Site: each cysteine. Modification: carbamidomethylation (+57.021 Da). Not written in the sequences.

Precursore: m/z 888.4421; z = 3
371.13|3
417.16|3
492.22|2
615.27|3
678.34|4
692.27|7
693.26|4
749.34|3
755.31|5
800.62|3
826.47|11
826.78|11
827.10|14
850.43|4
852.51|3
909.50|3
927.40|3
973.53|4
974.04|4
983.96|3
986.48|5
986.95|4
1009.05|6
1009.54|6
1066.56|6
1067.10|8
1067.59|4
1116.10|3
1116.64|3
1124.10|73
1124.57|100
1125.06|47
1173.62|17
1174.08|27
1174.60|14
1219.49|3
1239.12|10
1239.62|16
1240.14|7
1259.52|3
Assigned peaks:
- y14^2, 852.51
- y17^2, 1009.05
- y18^2, 1066.56
- y19^2, 1124.57
- y20^2, 1174.08
- y21^2, 1239.62
- y21^3, 826.78
- b4, 417.16
Peptide candidates:
1. ADMVDDAELLELVEM[+15.9949]EVRELLSK - strong
PTMs: oxidation on M15
Error: -1.4 ppm
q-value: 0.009
From protein: Elongation factor Tu (tuf, A0A1E7YQP0)
Species: Acidithiobacillus caldus
Observed mass: 2662.304 Da
Order not shown by the fragments: A1-D2, A7-L9, L10-K23

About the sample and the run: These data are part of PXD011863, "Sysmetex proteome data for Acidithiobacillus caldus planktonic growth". Sample origin: Acidithiobacillus caldus. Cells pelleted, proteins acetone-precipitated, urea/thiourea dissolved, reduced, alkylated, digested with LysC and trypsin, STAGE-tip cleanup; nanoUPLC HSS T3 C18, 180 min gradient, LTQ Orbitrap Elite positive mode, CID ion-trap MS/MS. The proteins underwent trypsin digestion. Data were collected on LTQ Orbitrap Elite. The fragment scans are low resolution (about ±0.5 m/z).